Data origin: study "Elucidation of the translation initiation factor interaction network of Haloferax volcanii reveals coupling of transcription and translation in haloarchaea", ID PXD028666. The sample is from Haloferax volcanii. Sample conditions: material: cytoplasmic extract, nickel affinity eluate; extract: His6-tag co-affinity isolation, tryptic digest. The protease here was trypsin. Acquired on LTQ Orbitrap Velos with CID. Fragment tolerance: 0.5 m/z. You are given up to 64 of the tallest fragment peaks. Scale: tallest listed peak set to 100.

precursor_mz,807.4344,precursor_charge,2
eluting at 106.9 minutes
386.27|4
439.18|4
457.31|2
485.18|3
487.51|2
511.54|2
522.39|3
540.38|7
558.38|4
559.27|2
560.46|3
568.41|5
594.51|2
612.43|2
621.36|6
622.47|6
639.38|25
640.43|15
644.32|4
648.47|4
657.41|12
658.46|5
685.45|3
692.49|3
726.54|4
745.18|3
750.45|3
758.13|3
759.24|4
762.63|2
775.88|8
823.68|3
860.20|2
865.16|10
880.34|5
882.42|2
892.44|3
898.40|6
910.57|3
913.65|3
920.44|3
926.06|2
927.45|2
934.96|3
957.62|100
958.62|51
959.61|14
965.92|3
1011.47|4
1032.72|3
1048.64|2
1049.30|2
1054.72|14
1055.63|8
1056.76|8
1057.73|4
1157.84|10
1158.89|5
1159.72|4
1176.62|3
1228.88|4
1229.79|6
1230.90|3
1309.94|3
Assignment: SAQVATVPIVDNIMR
Match confidence: 90%
Next best: none
Mods: none | Formula: C69H120N20O22S | Theoretical neutral mass: 1612.8607 Da | Matched intensity: 52% | Bond coverage: 5 of 14 | Observed mass: 1612.854 Da
Fragment ions:
| m/z | ion |
|---|---|
| 386.27 | b4 |
| 457.31 | b5 |
| 540.38 | b6-H2O |
| 558.38 | b6 |
| 639.38 | b7-H2O |
| 648.47 | y5 |
| 657.41 | b7 |
| 658.46 | b7 iso1 |
| 957.62 | y8 |
| 958.62 | y8 iso1 |
| 1157.84 | y10 |
| 1158.89 | y10 iso1 |
| 1228.88 | y11 |
| 1309.94 | y12-H2O |